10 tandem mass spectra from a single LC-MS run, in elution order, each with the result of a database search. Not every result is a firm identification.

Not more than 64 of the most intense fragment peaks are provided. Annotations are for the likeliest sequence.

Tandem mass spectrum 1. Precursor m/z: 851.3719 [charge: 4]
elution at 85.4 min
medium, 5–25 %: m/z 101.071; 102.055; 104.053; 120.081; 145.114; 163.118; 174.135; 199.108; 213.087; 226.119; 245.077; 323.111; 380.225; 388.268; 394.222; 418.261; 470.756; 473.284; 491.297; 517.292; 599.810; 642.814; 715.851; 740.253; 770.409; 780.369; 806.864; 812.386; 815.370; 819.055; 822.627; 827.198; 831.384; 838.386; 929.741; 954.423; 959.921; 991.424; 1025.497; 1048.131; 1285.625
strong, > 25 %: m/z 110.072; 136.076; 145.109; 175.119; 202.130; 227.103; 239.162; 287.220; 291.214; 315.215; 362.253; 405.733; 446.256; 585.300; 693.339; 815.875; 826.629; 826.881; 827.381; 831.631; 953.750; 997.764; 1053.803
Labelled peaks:
| m/z | ion |
|---|---|
| 291.214 | y1 |
| 362.253 | y2 |
| 491.297 | y3 |
| 405.733 | y5 2+ |
| 585.300 | y8 2+ |
| 642.814 | y9 2+ |
| 693.339 | y10 2+ |
| 815.370 | y12 2+ |
| 202.130 | b1 |
| 315.215 | b2 |
| 446.256 | b3 |
| 517.292 | b4 |
| 394.222 | b7 2+ |
| 599.810 | b11 2+ |
| 473.284 | y3-H2O |
| 806.864 | y12-NH3 2+ |
| 770.409 | b7-NH3 |
| 715.851 | b13-H3PO4 2+ |
| 780.369 | b14-H3PO4 2+ |
| 959.921 | b17-H3PO4 2+ |
| 174.135 | a1 |
| 287.220 | a2 |
| 418.261 | a3 |
| 826.629 | precursor-H3PO4 4+ |
| 199.108 | int. PE-CO |
| 227.103 | int. PE |
| 245.077 | int. ED |
| 101.071 | immonium Q |
| 102.055 | immonium E |
| 104.053 | immonium M |
| 136.076 | immonium Y |
| 145.109 | cleaved tag |
| 815.875 | y12 2+ 13C |
| 826.881 | precursor-H3PO4 4+ 13C |
Match: [+144.1021]-GLMAGGRPEGQYS[+79.9663]EDEDTDTEEYREAK[+144.1021] with an M+1 precursor
Probability: 95%
Measured neutral mass: 3401.458 Da (M+1 peak)

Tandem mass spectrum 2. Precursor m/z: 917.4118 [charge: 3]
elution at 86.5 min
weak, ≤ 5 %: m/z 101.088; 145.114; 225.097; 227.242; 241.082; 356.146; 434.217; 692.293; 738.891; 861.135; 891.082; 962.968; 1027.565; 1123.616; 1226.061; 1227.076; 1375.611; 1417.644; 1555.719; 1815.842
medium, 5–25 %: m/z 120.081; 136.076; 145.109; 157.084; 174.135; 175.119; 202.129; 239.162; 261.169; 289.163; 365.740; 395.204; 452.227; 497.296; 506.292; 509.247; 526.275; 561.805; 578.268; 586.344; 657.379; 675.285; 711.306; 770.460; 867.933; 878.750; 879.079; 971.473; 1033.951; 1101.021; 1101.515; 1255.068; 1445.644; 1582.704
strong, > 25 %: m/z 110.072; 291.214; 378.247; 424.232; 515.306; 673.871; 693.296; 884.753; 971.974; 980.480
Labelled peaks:
| m/z | ion |
|---|---|
| 291.214 | y1 |
| 378.247 | y2 |
| 515.306 | y3 |
| 586.344 | y4 |
| 657.379 | y5 |
| 770.460 | y6 |
| 1027.565 | y8 |
| 202.129 | b1 |
| 289.163 | b2 |
| 452.227 | b3 |
| 509.247 | b4 |
| 711.306 | b6 |
| 497.296 | y3-H2O |
| 434.217 | b3-H2O |
| 578.268 | b5-H2O |
| 693.296 | b6-H2O |
| 174.135 | a1 |
| 261.169 | a2 |
| 424.232 | a3 |
| 884.753 | precursor-H3PO4 3+ |
| 1375.611 | precursor 2+ |
| 225.097 | int. HS |
| 356.146 | int. PEE |
| 110.072 | immonium H |
| 136.076 | immonium Y |
| 145.109 | cleaved tag |
Match: [+144.1021]-GSYGSDPEEEEY[+79.9663]RQ[+0.9840]QLAAHSK[+144.1021]
Probability: 30%
Alternatives: [+144.1021]-GSYGSDPEEEEY[+79.9663]RQQ[+0.9840]LAAHSK[+144.1021] (prob. 30%); [+144.1021]-GSYGS[+79.9663]DPEEEEYRQQLAAHSK[+144.1021] with an M+1 precursor (prob. 20%); [+144.1021]-GSYGSDPEEEEY[+79.9663]RQQLAAHSK[+144.1021] with an M+1 precursor (prob. 5%)
Measured neutral mass: 2749.214 Da

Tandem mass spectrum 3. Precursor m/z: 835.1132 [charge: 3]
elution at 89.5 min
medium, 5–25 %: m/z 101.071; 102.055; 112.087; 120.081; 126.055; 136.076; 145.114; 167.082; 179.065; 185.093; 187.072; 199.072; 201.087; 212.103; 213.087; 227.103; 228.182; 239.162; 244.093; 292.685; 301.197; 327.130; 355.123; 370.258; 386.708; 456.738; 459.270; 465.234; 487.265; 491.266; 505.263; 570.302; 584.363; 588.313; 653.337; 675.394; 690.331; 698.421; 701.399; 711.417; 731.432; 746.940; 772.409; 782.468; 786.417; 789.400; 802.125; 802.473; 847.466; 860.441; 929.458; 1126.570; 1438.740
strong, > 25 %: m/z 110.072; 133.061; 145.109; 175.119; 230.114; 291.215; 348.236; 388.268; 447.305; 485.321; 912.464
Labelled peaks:
| m/z | ion |
|---|---|
| 291.215 | y1 |
| 388.268 | y2 |
| 485.321 | y3 |
| 711.417 | y5 |
| 698.421 | y10 2+ |
| 746.940 | y11 2+ |
| 772.409 | b5 |
| 386.708 | b5 2+ |
| 370.258 | y2-H2O |
| 912.464 | b7-H3PO4 |
| 456.738 | b7-H3PO4 2+ |
| 505.263 | b8-H3PO4 2+ |
| 847.466 | b13-H3PO4 2+ |
| 802.125 | precursor-H3PO4 3+ |
| 782.468 | int. PPPAFK[+144.1021] |
| 101.071 | immonium Q |
| 102.055 | immonium E |
| 112.087 | immonium R-NH3 |
| 120.081 | immonium F |
| 145.109 | cleaved tag |
Match: [+144.1021]-DQLRDAS[+79.9663]PPPAFK[+144.1021]PEPPK[+144.1021] with an M+1 precursor
Probability: 90%
Measured neutral mass: 2502.318 Da (M+1 peak)

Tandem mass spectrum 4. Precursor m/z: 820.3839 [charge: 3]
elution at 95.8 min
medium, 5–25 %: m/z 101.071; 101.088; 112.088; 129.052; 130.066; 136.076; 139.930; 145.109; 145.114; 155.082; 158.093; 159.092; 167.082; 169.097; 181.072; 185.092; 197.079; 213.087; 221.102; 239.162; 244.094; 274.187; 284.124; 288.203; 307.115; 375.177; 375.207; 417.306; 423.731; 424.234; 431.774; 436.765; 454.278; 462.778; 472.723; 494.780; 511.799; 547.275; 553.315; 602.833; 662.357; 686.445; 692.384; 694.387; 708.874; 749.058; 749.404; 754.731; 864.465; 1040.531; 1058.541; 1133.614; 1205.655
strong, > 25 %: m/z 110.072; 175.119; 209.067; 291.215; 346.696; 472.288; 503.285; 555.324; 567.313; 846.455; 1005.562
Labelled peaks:
| m/z | ion |
|---|---|
| 175.119 | y1 |
| 288.203 | y2 |
| 472.288 | y4 |
| 472.723 | y8 2+ |
| 417.306 | b1 |
| 1005.562 | b6 |
| 503.285 | b6 2+ |
| 1133.614 | b7 |
| 567.313 | b7 2+ |
| 602.833 | b8 2+ |
| 158.093 | y1-NH3 |
| 454.278 | y4-H2O |
| 555.324 | y5-H3PO4 |
| 692.384 | y6-H3PO4 |
| 346.696 | y6-H3PO4 2+ |
| 749.404 | y7-H3PO4 |
| 375.207 | y7-H3PO4 2+ |
| 846.455 | y8-H3PO4 |
| 423.731 | y8-H3PO4 2+ |
| 686.445 | b4-H2O |
| 436.765 | b5-H2O 2+ |
| 708.874 | b10-H3PO4 2+ |
| 155.082 | int. PG |
| 167.082 | int. PS-H2O |
| 185.092 | int. PS |
| 244.094 | int. DQ |
| 101.071 | immonium Q |
| 110.072 | immonium H |
| 112.088 | immonium R-NH3 |
| 159.092 | immonium W |
| 145.109 | cleaved tag |
| 424.234 | y8-H3PO4 2+ 13C |
Match: [+144.1021]-K[+144.1021]LSSWDQAET[+79.9663]PGHT[+79.9663]PSLR with an M+1 precursor
Probability: 95%
Measured neutral mass: 2458.130 Da (M+1 peak)

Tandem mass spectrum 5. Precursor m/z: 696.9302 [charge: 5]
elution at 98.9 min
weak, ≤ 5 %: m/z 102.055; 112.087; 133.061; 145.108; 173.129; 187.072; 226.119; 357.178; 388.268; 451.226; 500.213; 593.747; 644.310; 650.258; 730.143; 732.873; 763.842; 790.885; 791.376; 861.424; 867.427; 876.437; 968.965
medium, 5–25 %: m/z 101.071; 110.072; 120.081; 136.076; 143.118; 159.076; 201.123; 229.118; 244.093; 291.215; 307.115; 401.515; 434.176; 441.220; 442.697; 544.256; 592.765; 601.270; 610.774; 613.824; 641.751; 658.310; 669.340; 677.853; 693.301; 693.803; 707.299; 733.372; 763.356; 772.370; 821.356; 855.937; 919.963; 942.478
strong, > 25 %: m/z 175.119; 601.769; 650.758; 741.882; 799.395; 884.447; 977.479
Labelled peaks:
| m/z | ion |
|---|---|
| 175.119 | y1 |
| 441.220 | y3 |
| 942.478 | y7 |
| 613.824 | y9 2+ |
| 677.853 | y10 2+ |
| 741.882 | y11 2+ |
| 799.395 | y12 2+ |
| 855.937 | y13 2+ |
| 884.447 | y14 2+ |
| 919.963 | y15 2+ |
| 977.479 | y16 2+ |
| 500.213 | b7 2+ |
| 650.758 | b10 2+ |
| 434.176 | b10 3+ |
| 707.299 | b11 2+ |
| 763.842 | b12 2+ |
| 821.356 | b13 2+ |
| 669.340 | y10-NH3 2+ |
| 732.873 | y11-H2O 2+ |
| 733.372 | y11-NH3 2+ |
| 790.885 | y12-NH3 2+ |
| 968.965 | y16-NH3 2+ |
| 451.226 | b7-H3PO4 2+ |
| 544.256 | b9-H3PO4 2+ |
| 601.769 | b10-H3PO4 2+ |
| 641.751 | b10-H2O 2+ |
| 658.310 | b11-H3PO4 2+ |
| 772.370 | b13-H3PO4 2+ |
| 159.076 | int. SA |
| 187.072 | int. AD |
| 201.123 | int. DI-CO |
| 226.119 | int. PQ |
| 229.118 | int. DI |
| 244.093 | int. DQ |
| 357.178 | int. LDQ |
| 101.071 | immonium Q |
| 102.055 | immonium E |
| 110.072 | immonium H |
| 112.087 | immonium R-NH3 |
| 136.076 | immonium Y |
| 145.108 | cleaved tag |
Match: [+144.1021]-S[+79.9663]SGRYHSADDILDAGLDQQQRPQYIHER with an M+1 precursor
Probability: 60%
Alternatives: [+144.1021]-SS[+79.9663]GRYHSADDILDAGLDQQQRPQYIHER with an M+1 precursor (prob. 25%); [+144.1021]-SSGRYHS[+79.9663]ADDILDAGLDQQQRPQYIHER with an M+1 precursor (prob. 10%)
Measured neutral mass: 3479.615 Da (M+1 peak)

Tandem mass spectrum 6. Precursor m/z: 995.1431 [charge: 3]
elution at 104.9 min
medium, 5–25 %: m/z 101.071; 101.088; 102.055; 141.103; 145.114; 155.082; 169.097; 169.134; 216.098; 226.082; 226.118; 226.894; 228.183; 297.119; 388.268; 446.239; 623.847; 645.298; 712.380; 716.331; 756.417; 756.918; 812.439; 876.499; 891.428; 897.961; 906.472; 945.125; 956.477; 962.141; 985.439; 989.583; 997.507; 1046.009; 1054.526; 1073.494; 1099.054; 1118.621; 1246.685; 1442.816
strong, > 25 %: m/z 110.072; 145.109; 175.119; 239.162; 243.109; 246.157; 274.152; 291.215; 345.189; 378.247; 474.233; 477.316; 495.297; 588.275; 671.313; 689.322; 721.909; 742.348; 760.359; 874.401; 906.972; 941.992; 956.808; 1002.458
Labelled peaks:
| m/z | ion |
|---|---|
| 291.215 | y1 |
| 378.247 | y2 |
| 477.316 | y3 |
| 239.162 | y3 2+ |
| 876.499 | y6 |
| 989.583 | y7 |
| 495.297 | y7 2+ |
| 1118.621 | y8 |
| 1246.685 | y9 |
| 623.847 | y9 2+ |
| 1442.816 | y11 |
| 721.909 | y11 2+ |
| 274.152 | b1 |
| 345.189 | b2 |
| 474.233 | b3 |
| 588.275 | b4 |
| 689.322 | b5 |
| 760.359 | b6 |
| 874.401 | b7 |
| 1002.458 | b8 |
| 1073.494 | b9 |
| 756.417 | y12-H3PO4 2+ |
| 906.472 | y15-H3PO4 2+ |
| 941.992 | y16-H3PO4 2+ |
| 1046.009 | y17-H2O 2+ |
| 671.313 | b5-H2O |
| 742.348 | b6-H2O |
| 985.439 | b8-NH3 |
| 246.157 | a1 |
| 446.239 | a3 |
| 962.141 | precursor-H3PO4 3+ |
| 216.098 | int. NT |
| 243.109 | int. NQ |
| 101.071 | immonium Q |
| 102.055 | immonium E |
| 145.109 | cleaved tag |
| 756.918 | y12-H3PO4 2+ 13C |
| 906.972 | y15-H3PO4 2+ 13C |
Match: [+144.1021]-EAENTANQAGNES[+79.9663]PVQELRQDVSK[+144.1021] with an M+1 precursor
Probability: 99%
Measured neutral mass: 2982.407 Da (M+1 peak)

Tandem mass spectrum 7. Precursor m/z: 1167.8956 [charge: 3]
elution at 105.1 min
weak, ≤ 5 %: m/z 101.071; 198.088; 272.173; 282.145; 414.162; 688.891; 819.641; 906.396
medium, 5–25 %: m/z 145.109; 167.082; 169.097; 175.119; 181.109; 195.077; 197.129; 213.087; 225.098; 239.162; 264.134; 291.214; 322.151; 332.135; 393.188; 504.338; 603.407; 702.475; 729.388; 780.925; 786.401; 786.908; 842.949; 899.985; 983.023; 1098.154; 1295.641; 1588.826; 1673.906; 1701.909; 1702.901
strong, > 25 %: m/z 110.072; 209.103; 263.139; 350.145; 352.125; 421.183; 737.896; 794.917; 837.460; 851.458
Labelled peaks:
| m/z | ion |
|---|---|
| 263.139 | y2 |
| 504.338 | b2 |
| 603.407 | b3 |
| 702.475 | b4 |
| 737.896 | b12 2+ |
| 1588.826 | b13 |
| 794.917 | b13 2+ |
| 1701.909 | b14 |
| 851.458 | b14 2+ |
| 899.985 | b15 2+ |
| 729.388 | b12-NH3 2+ |
| 786.401 | b13-NH3 2+ |
| 842.949 | b14-NH3 2+ |
| 983.023 | b17-H3PO4 2+ |
| 1673.906 | a14 |
| 169.097 | int. AP |
| 181.109 | int. HA-CO |
| 209.103 | int. HA |
| 213.087 | int. PD |
| 350.145 | int. PDH |
| 414.162 | int. PGSGD |
| 421.183 | int. PDHA |
| 101.071 | immonium Q |
| 110.072 | immonium H |
| 145.109 | cleaved tag |
| 786.908 | b13-NH3 2+ 13C |
| 1702.901 | b14 13C |
Match: [+144.1021]-SK[+144.1021]VVGGRENGSDNLPPS[+79.9663]PGSGDQTLPDHAPF with an M+1 precursor
Probability: 80%
Alternatives: something unlisted (prob. 20%)
Measured neutral mass: 3500.665 Da (M+1 peak)

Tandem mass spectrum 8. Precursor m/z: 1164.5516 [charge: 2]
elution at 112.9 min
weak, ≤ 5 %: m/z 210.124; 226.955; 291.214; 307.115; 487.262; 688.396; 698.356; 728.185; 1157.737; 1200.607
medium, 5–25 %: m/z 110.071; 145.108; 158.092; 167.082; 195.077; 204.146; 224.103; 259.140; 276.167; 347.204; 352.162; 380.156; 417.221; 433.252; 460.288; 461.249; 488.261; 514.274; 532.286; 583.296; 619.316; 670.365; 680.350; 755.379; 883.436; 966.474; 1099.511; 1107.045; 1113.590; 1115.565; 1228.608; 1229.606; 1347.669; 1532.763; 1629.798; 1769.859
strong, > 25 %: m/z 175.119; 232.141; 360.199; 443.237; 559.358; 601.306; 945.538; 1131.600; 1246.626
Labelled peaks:
| m/z | ion |
|---|---|
| 175.119 | y1 |
| 276.167 | y2 |
| 347.204 | y3 |
| 460.288 | y4 |
| 559.358 | y5 |
| 688.396 | y6 |
| 945.538 | y9 |
| 1131.600 | y11 |
| 1246.626 | y12 |
| 232.141 | b1 |
| 360.199 | b2 |
| 461.249 | b3 |
| 532.286 | b4 |
| 619.316 | b5 |
| 158.092 | y1-NH3 |
| 259.140 | y2-NH3 |
| 1113.590 | y11-H2O |
| 1228.608 | y12-H2O |
| 1229.606 | y12-NH3 |
| 1769.859 | y18-H3PO4 |
| 443.237 | b3-H2O |
| 514.274 | b4-H2O |
| 601.306 | b5-H2O |
| 698.356 | b6-H2O |
| 755.379 | b7-H2O |
| 883.436 | b8-H2O |
| 1099.511 | b10-H3PO4 |
| 204.146 | a1 |
| 433.252 | a3 |
| 1115.565 | precursor-H3PO4 2+ |
| 145.108 | cleaved tag |
Match: [+144.1021]-SQTASPGQT[+79.9663]N[+0.9840]GEGSLEVLATR
Probability: 90%
Precursor mass error: +5.3 ppm
Measured neutral mass: 2327.089 Da

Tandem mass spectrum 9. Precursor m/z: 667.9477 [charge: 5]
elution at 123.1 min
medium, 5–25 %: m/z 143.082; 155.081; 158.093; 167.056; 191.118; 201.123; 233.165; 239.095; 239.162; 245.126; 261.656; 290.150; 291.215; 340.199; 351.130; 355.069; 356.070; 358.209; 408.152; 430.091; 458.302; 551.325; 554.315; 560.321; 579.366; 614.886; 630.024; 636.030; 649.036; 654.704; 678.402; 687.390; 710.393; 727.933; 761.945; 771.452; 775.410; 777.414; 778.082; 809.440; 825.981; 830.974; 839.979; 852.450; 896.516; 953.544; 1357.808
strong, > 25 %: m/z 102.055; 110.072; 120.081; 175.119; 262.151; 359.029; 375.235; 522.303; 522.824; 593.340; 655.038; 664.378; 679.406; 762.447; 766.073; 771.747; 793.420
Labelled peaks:
| m/z | ion |
|---|---|
| 175.119 | y1 |
| 262.151 | y2 |
| 375.235 | y3 |
| 522.303 | y4 |
| 261.656 | y4 2+ |
| 593.340 | y5 |
| 664.378 | y6 |
| 793.420 | y7 |
| 458.302 | b4 2+ |
| 522.824 | b5 2+ |
| 579.366 | b6 2+ |
| 614.886 | b7 2+ |
| 1357.808 | b8 |
| 679.406 | b8 2+ |
| 727.933 | b9 2+ |
| 771.452 | b10 2+ |
| 839.979 | b11 2+ |
| 560.321 | b11 3+ |
| 896.516 | b12 2+ |
| 953.544 | b13 2+ |
| 636.030 | b13 3+ |
| 655.038 | b14 3+ |
| 687.390 | b15 3+ |
| 158.093 | y1-NH3 |
| 245.126 | y2-NH3 |
| 358.209 | y3-NH3 |
| 775.410 | y7-H2O |
| 762.447 | b10-H2O 2+ |
| 830.974 | b11-H2O 2+ |
| 143.082 | int. AA |
| 155.081 | int. GP |
| 201.123 | int. LS |
| 290.150 | int. AAF |
| 102.055 | immonium E |
| 110.072 | immonium H |
| 120.081 | immonium F |
Match: [+144.1021]-K[+144.1021]EK[+144.1021]PELAEPSHLNGPSS[+79.9663]DLEAAFLSR with an M+1 precursor
Probability: 50%
Alternatives: [+144.1021]-K[+144.1021]EK[+144.1021]PELAEPSHLNGPS[+79.9663]SDLEAAFLSR with an M+1 precursor (prob. 45%)
Measured neutral mass: 3334.702 Da (M+1 peak)

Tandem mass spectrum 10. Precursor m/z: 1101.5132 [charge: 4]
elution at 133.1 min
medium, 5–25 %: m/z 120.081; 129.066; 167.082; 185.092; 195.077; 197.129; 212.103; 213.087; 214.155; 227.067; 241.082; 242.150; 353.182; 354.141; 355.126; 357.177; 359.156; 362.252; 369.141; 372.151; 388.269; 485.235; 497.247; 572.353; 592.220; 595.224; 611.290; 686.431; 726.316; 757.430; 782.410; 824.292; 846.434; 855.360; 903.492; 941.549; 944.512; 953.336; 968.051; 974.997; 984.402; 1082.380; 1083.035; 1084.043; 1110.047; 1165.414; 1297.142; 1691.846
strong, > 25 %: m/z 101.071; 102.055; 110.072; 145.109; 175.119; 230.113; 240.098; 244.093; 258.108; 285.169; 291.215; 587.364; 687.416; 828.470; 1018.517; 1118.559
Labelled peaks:
| m/z | ion |
|---|---|
| 175.119 | y1 |
| 687.416 | y6 |
| 903.492 | y8 |
| 1691.846 | y13 |
| 846.434 | y13 2+ |
| 974.997 | y16 2+ |
| 1018.517 | y17 2+ |
| 1083.035 | y18 2+ |
| 1118.559 | y19 2+ |
| 595.224 | b4 |
| 824.292 | b7 |
| 953.336 | b8 |
| 1082.380 | b9 |
| 1110.047 | y19-NH3 2+ |
| 285.169 | b2-H3PO4 |
| 497.247 | b4-H3PO4 |
| 611.290 | b6-H3PO4 |
| 726.316 | b7-H3PO4 |
| 855.360 | b8-H3PO4 |
| 984.402 | b9-H3PO4 |
| 1165.414 | b10-H2O |
| 357.177 | int. LQD |
| 359.156 | int. ETQ |
| 372.151 | int. QDQ |
| 485.235 | int. QLQD |
| 101.071 | immonium Q |
| 102.055 | immonium E |
| 145.109 | cleaved tag |
Match: [+144.1021]-S[+79.9663]APDGGDEETQEQLQDQIAESGSIEEEEK[+144.1021]TDNATLLR with an M+2 precursor
Probability: 75%
Alternatives: [+144.1021]-S[+79.9663]APDGGDEETQEQLQDQ[+0.9840]IAESGSIEEEEK[+144.1021]TDNATLLR with an M+1 precursor (prob. 5%); something unlisted (prob. 20%)
Measured neutral mass: 4402.024 Da (M+2 peak)

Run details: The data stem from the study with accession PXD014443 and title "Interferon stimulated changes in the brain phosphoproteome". Sample: Mus musculus. Urea/thiourea lysis, reduction/alkylation, trypsin digestion, 4-plex iTRAQ labelling, phosphopeptide enrichment into single, multi and non-phosphorylated pools, offline HILIC fractionation (10 fractions), DDA on Q Exactive Plus. The sample: material: primary astrocytes; extract: singly phosphorylated peptides; fraction: 2. The proteins were cleaved with trypsin.